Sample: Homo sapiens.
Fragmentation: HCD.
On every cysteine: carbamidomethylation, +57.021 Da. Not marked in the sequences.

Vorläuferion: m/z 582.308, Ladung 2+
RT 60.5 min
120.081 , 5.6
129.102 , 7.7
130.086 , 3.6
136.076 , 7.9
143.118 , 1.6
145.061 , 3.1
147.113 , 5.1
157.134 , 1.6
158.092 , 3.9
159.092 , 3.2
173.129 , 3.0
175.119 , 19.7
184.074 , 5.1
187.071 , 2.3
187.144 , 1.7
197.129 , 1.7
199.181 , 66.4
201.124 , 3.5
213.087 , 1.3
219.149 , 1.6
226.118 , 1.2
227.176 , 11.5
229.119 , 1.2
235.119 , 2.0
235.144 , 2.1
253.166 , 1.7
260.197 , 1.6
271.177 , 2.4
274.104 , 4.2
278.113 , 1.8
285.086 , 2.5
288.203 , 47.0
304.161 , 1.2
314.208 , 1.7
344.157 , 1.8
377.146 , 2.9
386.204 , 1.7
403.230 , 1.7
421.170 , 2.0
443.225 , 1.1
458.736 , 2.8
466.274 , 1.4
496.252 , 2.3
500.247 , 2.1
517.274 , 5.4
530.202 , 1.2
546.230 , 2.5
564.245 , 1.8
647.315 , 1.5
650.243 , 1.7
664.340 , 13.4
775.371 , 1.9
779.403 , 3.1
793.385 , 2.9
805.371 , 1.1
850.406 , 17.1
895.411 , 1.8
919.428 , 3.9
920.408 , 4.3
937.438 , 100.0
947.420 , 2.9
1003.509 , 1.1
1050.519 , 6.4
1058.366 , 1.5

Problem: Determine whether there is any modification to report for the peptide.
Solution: No modification to report.

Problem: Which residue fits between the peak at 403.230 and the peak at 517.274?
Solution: Here the gap is 114.044, a match for asparagine (N) with its residue mass of 114.043.

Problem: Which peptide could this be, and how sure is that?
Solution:
  LISGEFNDLR (confidence 0.99)

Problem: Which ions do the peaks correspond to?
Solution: 120.081 -> immonium F, 145.061 -> int(SG), 158.092 -> y1-NH3, 173.129 -> int(IS-CO), 175.119 -> y1, 187.071 -> int(GE), 199.181 -> a2, 201.124 -> int(IS), 227.176 -> b2, 229.119 -> int(DL), 271.177 -> y2-NH3, 274.104 -> int(SGE), 288.203 -> y2, 314.208 -> b3, 377.146 -> int(FND), 386.204 -> y3-NH3, 403.230 -> y3, 421.170 -> int(SGEF), 500.247 -> y4-NH3, 517.274 -> y4, 647.315 -> y5-NH3, 664.340 -> y5, 775.371 -> y6-H2O, 793.385 -> y6, 850.406 -> y7, 919.428 -> y8-H2O, 920.408 -> y8-NH3, 937.438 -> y8, 1050.519 -> y9

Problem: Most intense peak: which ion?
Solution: mz=937.438; ion=y8; description=the last 8 residues (SGEFNDLR), charge 1+